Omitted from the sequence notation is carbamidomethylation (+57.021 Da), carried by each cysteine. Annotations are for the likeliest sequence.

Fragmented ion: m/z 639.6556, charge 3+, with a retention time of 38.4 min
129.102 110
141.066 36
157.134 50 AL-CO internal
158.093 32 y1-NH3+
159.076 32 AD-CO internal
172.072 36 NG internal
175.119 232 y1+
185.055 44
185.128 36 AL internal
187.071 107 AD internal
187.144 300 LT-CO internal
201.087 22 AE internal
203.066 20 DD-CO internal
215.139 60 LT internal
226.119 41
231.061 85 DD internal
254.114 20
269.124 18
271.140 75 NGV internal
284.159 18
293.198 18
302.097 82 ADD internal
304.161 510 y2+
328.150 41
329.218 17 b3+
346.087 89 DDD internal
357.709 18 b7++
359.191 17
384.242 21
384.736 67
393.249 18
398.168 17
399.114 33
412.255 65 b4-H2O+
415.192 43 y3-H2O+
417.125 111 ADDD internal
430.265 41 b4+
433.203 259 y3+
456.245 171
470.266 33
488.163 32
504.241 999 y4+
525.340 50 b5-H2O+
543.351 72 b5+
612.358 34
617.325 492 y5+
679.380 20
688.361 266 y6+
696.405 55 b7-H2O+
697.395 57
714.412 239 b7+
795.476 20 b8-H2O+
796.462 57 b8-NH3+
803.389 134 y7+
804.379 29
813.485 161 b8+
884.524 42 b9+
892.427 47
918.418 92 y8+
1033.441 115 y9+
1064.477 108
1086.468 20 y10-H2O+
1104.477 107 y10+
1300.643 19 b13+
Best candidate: KSLTINGVADDDALAEER
Confidence: confident, 99%
Close rivals: -
Modified residues: none | Calculated monoisotopic mass: 1915.9487 Da | Matched intensity: 83% | Backbone bonds with an ion: 14 of 17 | Protein match: DnaJ homolog subfamily B member 6 (DNAJB6, O75190) | Position in protein: 225-242 | Protein's organism: Homo sapiens | Observed mass: 1915.945 Da

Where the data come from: The specimen is from Homo sapiens. Tandem mass spectra were obtained by HCD.